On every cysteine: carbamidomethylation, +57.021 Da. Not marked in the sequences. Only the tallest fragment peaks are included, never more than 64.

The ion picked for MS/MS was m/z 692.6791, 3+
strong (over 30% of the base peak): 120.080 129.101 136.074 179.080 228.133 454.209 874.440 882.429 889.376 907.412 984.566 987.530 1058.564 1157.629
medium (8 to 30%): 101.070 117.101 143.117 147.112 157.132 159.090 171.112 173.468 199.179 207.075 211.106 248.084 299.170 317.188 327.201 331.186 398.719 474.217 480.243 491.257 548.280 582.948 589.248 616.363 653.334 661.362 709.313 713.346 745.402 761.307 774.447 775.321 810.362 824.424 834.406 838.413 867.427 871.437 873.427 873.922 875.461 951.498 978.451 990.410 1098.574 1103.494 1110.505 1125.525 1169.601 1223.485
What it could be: {"LGQPGHFTLFAPTNDAFDK": "99%"}
Chemical formula: C96H138N24O28 | Calculated monoisotopic mass: 2075.0112 Da | Intensity explained: 30% | Cleavages seen: 11 of 18 | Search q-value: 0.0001 | Precursor neutral mass: 2075.015 Da
Assigned peaks:
y8+	907.412
y1-H2O+	129.101
F immonium	120.080
y8++	454.209
y7+	810.362
b9+	951.498
y9+	978.451
y1+	147.112
y6+	709.313
b3+	299.170
b10+	1098.574
y4+	480.243
b8+	838.413
b2+	171.112
y10+	1125.525
a2+	143.117
Q immonium	101.070
b16++	834.406
b11+	1169.601
int PGHFTL	653.334

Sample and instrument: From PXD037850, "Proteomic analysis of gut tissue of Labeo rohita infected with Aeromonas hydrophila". The sample was sourced from Labeo rohita. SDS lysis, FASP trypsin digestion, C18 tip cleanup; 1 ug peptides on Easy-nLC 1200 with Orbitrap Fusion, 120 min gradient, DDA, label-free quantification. Experimental condition: material: intestine tissue; treatment: vehicle (PBS injection); time: 48 hours post infection. The protein sample was treated with trypsin for digestion. Which instrument and fragmentation? Orbitrap Fusion and HCD.